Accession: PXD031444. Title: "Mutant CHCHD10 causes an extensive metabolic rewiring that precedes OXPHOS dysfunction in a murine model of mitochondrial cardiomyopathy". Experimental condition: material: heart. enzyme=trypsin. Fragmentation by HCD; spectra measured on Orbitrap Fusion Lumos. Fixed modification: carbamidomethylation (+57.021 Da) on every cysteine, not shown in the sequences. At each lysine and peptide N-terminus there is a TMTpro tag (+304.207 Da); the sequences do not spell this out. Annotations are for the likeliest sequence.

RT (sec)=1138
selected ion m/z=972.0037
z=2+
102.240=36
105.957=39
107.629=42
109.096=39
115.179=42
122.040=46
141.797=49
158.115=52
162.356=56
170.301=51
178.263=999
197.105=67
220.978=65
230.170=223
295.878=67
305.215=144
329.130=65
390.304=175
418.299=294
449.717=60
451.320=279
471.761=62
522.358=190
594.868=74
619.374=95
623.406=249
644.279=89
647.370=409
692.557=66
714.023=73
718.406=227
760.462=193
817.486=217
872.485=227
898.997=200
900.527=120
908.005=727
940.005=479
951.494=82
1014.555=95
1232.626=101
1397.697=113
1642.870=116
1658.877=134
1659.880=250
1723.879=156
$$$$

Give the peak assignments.
451.320 is y1 +K | 522.358 is y2 +A | 623.406 is y3 +T | 760.462 is y4 +H | 817.486 is y5 +G | 418.299 is b1 +I | 647.370 is b3 +ND | 718.406 is b4 +A | 900.527 is y6-CH4SO | 390.304 is a1 | 619.374 is a3 | 940.005 is prec-CH4SO++ | 305.215 is whole tag

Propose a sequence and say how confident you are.
INDAM[Oxidation]NM[Oxidation]GHTAK (firm)

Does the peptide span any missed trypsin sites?
There are none.

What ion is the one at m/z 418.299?
m/z 418.299 corresponds to b1, i.e. the first residue (I), charge 1+.